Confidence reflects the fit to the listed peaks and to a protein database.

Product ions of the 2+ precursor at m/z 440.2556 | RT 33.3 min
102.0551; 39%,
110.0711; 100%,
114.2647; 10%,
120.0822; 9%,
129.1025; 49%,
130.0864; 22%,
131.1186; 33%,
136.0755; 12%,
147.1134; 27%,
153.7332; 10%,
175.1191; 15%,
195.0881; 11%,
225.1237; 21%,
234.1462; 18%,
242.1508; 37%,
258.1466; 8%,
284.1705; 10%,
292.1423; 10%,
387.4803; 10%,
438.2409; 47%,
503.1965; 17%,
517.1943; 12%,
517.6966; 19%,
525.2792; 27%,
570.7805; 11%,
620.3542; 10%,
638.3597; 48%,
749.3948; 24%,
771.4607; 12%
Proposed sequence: LQLSPGHK 99%
Explained intensity: 65% | Bond coverage: 5 of 7 | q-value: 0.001 | Protein's organism: Mus musculus | Order not fixed by the main ion series: L1-Q2, P5-G6
Ions assigned:
110.07	immonium H
129.10	y1-H2O
130.09	y1-NH3
147.11	y1
195.09	GH internal
225.12	b2-NH3
242.15	b2
284.17	y2
292.14	PGH internal
438.24	y4
525.28	y5
620.35	y6-H2O
638.36	y6
749.39	y7-NH3

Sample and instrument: Sample organism: Mus musculus. The protease here was trypsin. Run on Orbitrap Exploris 480, fragmented with HCD.